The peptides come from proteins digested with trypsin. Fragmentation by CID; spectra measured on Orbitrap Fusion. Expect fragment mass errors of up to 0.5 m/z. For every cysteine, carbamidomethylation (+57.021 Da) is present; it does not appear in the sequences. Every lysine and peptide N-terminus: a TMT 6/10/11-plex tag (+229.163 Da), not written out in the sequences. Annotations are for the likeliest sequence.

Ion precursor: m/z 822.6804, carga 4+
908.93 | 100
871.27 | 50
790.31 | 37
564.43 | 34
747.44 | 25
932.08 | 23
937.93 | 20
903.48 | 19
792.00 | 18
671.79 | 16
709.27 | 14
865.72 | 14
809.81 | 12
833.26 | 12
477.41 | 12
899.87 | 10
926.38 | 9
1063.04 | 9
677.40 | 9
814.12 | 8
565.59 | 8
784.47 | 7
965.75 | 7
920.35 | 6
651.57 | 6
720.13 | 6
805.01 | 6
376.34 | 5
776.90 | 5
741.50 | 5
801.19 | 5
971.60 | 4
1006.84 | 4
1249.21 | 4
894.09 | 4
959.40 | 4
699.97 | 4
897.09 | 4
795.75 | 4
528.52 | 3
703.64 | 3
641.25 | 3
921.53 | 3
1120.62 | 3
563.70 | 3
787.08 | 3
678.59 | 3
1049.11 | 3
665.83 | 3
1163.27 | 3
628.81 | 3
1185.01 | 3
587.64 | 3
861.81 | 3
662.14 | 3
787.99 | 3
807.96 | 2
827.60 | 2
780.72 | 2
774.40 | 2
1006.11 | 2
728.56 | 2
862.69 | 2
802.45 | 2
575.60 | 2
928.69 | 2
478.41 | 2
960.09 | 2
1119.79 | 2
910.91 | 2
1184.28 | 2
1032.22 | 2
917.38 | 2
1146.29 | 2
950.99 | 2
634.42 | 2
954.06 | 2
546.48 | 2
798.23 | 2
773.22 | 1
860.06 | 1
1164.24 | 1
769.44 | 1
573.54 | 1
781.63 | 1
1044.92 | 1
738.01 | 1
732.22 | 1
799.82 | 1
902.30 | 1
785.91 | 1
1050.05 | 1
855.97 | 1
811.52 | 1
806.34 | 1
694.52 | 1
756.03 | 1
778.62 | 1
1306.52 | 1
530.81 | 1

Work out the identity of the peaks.
376.34 = y1 +K, 477.41 = y2 +T, 564.43 = y3 +S, 677.40 = y4 +L, 671.79 = b13+++, 1063.04 = b14++ +L, 709.27 = b14+++, 747.44 = b15+++ +N, 790.31 = b16+++ +E, 1249.21 = b17++ +E, 833.26 = b17+++, 871.27 = b18+++ +N, 908.93 = b19+++ +L, 903.48 = y6-NH3, 478.41 = y2 iso1, 565.59 = y3 iso1, 678.59 = y4 iso1

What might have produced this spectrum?
TEENKIQHNGNCQLNEENLSTK - 99%

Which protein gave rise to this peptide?
Splicing regulatory glutamine/lysine-rich protein 1 (SREK1, Q8WXA9), residues 483 to 504.